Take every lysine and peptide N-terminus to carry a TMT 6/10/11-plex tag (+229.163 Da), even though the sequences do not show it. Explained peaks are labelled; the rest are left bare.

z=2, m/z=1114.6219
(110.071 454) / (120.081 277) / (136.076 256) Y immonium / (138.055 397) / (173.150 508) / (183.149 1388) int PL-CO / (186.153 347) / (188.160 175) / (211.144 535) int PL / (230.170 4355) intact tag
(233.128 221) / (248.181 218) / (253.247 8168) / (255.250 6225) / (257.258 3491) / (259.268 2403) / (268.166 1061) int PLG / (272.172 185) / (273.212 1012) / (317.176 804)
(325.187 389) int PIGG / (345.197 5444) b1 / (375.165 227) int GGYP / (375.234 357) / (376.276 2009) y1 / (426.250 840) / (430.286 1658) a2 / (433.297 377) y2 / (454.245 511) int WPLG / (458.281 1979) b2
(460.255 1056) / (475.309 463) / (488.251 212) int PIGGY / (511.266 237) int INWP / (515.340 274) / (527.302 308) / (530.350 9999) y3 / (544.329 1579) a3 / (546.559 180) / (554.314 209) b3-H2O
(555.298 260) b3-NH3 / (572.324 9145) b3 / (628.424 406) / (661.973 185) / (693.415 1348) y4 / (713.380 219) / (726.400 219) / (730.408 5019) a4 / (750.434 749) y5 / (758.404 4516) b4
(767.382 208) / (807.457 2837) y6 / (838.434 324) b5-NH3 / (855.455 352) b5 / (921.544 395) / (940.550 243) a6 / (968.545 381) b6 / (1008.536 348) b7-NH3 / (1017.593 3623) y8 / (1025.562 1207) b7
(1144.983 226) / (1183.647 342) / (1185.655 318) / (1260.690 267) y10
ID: DINWPLGWPIGGYPGK
Assignment confidence: confident
Modifications: only the fixed ones
Elemental formula: C102[13C]8H160N22[15N]2O25
Theoretical neutral mass: 2227.2196 Da
Share of listed intensity explained: 67%
Bonds covered: 14 of 15
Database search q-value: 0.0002
Measured neutral mass: 2227.229 Da
Order taken from the database: P9-I10

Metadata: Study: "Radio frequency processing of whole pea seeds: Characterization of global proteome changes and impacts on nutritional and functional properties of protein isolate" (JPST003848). Species of origin: Lathyrus oleraceus subsp. oleraceus. The sample: material: seed protein isolate. Cleaved with trypsin. MS/MS acquired on Q Exactive.